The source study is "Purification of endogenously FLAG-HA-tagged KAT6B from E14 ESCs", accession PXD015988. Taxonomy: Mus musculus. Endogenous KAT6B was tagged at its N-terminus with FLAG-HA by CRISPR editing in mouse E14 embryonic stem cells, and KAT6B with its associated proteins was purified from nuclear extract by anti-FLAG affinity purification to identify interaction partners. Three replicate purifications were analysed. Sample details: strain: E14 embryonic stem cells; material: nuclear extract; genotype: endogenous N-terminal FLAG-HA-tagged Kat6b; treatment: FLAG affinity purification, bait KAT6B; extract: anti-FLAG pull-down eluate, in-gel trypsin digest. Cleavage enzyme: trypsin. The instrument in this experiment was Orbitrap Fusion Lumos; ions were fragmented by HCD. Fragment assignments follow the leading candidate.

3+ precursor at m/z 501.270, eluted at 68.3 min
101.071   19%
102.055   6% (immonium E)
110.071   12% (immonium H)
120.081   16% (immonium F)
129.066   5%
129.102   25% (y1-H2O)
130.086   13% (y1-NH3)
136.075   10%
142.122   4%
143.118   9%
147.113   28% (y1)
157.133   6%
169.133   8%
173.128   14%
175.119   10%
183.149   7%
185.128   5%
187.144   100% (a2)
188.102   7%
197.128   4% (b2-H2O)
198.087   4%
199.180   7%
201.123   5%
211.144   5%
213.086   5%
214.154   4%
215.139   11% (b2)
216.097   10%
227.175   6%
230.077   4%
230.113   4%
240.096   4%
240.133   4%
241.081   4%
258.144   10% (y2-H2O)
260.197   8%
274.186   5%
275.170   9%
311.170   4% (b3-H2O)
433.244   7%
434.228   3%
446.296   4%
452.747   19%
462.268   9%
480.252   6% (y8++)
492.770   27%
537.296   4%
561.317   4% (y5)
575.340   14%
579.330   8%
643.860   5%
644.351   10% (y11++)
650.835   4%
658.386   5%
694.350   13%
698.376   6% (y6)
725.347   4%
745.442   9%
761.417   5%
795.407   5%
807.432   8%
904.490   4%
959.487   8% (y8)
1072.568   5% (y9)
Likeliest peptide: TINTINFHSVVEK [high]
Chemical formula: C67H108N18O21 | Monoisotopic mass: 1500.7936 Da | Share of listed intensity explained: 44% | Bond coverage: 6 of 12 | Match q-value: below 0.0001 | From protein: Protein TASOR (Tasor, Q69ZR9) | Organism: Mus musculus | Observed mass: 1500.788 Da | Order taken from the database: T1-I2, N3-T4, N6-F7, S9-E12